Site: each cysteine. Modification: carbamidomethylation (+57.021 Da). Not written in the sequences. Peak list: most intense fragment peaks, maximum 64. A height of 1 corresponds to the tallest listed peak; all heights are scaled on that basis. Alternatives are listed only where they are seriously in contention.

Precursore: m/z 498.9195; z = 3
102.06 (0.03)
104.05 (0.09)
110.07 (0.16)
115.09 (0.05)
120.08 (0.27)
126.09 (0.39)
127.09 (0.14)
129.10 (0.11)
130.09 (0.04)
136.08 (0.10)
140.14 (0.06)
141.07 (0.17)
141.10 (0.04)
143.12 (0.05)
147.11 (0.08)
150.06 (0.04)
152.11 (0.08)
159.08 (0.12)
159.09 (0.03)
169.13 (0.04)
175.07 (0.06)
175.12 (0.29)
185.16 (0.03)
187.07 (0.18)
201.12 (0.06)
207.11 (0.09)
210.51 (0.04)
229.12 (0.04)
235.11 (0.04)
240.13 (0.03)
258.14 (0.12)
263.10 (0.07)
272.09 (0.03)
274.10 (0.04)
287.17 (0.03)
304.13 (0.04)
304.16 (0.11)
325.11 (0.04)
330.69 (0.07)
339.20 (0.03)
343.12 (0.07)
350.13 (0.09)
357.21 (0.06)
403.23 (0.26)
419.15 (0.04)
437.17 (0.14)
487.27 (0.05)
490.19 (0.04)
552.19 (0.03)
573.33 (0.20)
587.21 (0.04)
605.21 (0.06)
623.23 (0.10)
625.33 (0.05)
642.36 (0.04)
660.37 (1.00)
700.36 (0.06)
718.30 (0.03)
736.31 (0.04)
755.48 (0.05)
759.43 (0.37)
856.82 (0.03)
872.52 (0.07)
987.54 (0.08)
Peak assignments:
ion	m/z
y1	175.12
y2	304.16
y3	403.23
y4	573.33
y4²⁺	287.17
y5	660.37
y5²⁺	330.69
y6	759.43
y7	872.52
y8	987.54
b2	187.07
b3	274.10
b6	623.23
b7	736.31
y5-H2O	642.36
b4-H2O	343.12
b5-H2O	490.19
b6-H2O	605.21
b7-H2O	718.30
a2	159.08
int. SS	175.07
int. DI-CO	201.12
int. SF-CO	207.11
int. DI	229.12
int. SF	235.11
int. SK[Acetyl]-H2O	240.13
int. SK[Acetyl]	258.14
int. FD	263.10
int. VSK[Acetyl]-H2O	339.20
int. SFD	350.13
int. VSK[Acetyl]	357.21
int. DSSF	437.17
Imm-E	102.06
Imm-F	120.08
Imm-K(ac)-NH3	126.09
Imm-K(ac)	143.12
What it could be: {"ADSSFDIVSK[Acetyl]VER": "confident, 99%"}
Modifications: acetylation on K10
Molecular formula: C64H103N17O24
Theoretical neutral mass: 1493.7362 Da
Error: +0.3 ppm
Backbone bonds with an ion: 10 of 12
From protein: Nucleotide-binding protein SCO4614 (SCO4614, Q9F2U7)
Location: 2-14
Species: Streptomyces coelicolor
Precursor neutral mass: 1493.737 Da
Residues whose order the peaks leave open: A1-D2, S4-F5

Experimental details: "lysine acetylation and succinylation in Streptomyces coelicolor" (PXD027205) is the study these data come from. The sample was obtained from Streptomyces coelicolor. Sample conditions: strain: M145; material: mycelium cells; medium: TSB with 50 mM glucose; time: log phase, 2 days. Proteolysis: trypsin. The measurements used Q Exactive HF-X as the mass spectrometer and HCD for fragmentation.